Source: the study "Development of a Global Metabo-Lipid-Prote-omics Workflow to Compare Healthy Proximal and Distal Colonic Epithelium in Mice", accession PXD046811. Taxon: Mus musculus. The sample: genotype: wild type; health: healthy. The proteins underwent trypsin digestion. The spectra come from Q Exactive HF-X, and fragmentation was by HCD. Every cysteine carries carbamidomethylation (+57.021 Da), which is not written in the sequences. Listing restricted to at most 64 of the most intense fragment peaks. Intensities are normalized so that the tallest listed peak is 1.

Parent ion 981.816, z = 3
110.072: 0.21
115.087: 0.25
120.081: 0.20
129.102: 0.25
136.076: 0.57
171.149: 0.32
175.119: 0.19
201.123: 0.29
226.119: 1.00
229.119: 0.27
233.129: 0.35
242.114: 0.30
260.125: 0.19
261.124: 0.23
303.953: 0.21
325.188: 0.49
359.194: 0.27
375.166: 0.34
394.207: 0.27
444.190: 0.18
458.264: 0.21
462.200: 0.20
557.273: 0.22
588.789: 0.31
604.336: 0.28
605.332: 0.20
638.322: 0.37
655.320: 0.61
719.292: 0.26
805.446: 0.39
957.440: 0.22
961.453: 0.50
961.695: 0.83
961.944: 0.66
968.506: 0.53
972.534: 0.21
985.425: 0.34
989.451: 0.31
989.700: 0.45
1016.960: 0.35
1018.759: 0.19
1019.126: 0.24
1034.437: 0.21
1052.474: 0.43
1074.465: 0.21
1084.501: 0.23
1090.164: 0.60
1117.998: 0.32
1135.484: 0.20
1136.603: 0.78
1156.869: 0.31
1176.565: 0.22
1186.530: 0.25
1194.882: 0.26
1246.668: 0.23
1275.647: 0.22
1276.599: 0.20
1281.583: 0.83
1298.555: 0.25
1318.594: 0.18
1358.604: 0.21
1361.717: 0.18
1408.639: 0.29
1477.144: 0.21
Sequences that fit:
#1 YAETHQVYALVLVSAYTSDLGDENER (prob. 90%)
Chemical formula: C129H195N33O46; Calculated monoisotopic mass: 2942.3934 Da; Intensity explained: 14%; Taxon: Mus musculus; Neutral mass: 2942.426 Da; Order not shown by the fragments: Y1-L10, L12-A15, S18-L20, G21-E25
Peaks accounted for:
H immonium 110.072
Y immonium 136.076
y1 175.119
b10++ 588.789
b11++ 638.322
y6 719.292
y9 1034.437
y10 1135.484
b10 1176.565
b11 1275.647
y11 1298.555